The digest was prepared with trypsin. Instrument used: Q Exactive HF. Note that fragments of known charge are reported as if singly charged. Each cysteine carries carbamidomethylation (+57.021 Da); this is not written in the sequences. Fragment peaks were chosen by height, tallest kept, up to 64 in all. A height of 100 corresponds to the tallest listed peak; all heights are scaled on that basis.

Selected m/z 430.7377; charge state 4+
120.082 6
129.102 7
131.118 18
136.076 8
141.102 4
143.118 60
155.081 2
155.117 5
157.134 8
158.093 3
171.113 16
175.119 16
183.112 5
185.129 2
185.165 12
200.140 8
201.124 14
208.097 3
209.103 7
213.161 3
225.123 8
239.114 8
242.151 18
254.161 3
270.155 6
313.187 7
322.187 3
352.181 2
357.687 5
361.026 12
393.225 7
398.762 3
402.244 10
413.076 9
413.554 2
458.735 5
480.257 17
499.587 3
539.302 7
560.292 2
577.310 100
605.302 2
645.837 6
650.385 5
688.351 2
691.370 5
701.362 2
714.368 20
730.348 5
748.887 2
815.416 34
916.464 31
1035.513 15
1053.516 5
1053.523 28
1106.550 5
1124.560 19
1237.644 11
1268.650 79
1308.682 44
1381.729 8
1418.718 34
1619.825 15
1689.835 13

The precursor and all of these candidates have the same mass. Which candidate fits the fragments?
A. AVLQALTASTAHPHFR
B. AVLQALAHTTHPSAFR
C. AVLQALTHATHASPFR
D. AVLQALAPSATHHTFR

B
The matched b and y ions number 6 for A, 15 for B, 10 for C and 8 for D.

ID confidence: very strong
Peak identities: y1 = 175.119; y2 = 322.187; y3 = 393.225; y4 = 480.257; y5 = 577.310; y6 = 714.368; y6²⁺ = 357.687; y7 = 815.416; y8 = 916.464; y8²⁺ = 458.735; y9 = 1053.523; y10 = 1124.560; y11 = 1237.644; y12 = 1308.682; b2 = 171.113; y1-NH3 = 158.093; y9-H2O = 1035.513; y10-H2O = 1106.550; y12-H2O²⁺ = 645.837; y13-H2O = 1418.718; b7-NH3 = 650.385; b14-NH3 = 1381.729; b14-NH3²⁺ = 691.370; a2 = 143.118; int(AL-CO) = 157.134; int(AL) = 185.129; int(VL-CO) = 185.165; int(AH) = 209.103; int(VL) = 213.161; int(HT) = 239.114; int(LQ) = 242.151; int(LQA) = 313.187; immonium F = 120.082